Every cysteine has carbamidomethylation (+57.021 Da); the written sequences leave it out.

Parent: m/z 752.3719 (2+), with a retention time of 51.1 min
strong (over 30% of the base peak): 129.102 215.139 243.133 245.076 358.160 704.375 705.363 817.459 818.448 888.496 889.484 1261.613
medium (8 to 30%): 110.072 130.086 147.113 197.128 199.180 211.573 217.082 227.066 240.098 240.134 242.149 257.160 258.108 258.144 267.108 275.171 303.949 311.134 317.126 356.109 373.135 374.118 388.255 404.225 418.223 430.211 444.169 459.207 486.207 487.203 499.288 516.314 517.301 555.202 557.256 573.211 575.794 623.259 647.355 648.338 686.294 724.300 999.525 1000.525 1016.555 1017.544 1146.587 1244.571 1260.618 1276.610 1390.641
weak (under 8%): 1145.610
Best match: IEDEQALGMQ(deam)LQK, 80%; else IEDEQ(deam)ALGMQLQK, 10%
Observed mass: 1502.729 Da
Labelled peaks, taking the likeliest candidate: 147.113 [y(1) +K]; 275.171 [y(2) +Q]; 388.255 [y(3) +L]; 517.301 [y(4) +Q(deam)]; 648.338 [y(5) +M]; 705.363 [y(6) +G]; 818.448 [y(7) +L]; 889.484 [y(8) +A]; 1017.544 [y(9) +Q]; 1146.587 [y(10) +E]; 1261.613 [y(11) +D]; 1390.641 [y(12) +E]; 243.133 [b(2) +IE]; 358.160 [b(3) +D]; 487.203 [b(4) +E]; 686.294 [b(6) +QA]; 129.102 [y(1)-H2O]; 130.086 [y(1)-NH3]; 257.160 [y(2)-H2O]; 258.144 [y(2)-NH3]; 499.288 [y(4)-H2O]; 1000.525 [y(9)-NH3]; 1244.571 [y(11)-NH3]; 215.139 [a(2)]; 459.207 [a(4)]; 217.082 [internal-ED-CO]; 227.066 [internal-ED-H2O]; 240.098 [internal-EQ-H2O]; 242.149 [internal-LQ]; 245.076 [internal-ED]; 258.108 [internal-EQ]; 356.109 [internal-EDE-H2O]; 373.135 [internal-DEQ]; 374.118 [internal-EDE]

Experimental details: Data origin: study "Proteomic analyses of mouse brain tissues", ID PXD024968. The sample originates from Mus musculus. Digestion of the proteins employed trypsin. Fragment spectra were generated by HCD and measured on Q Exactive HF.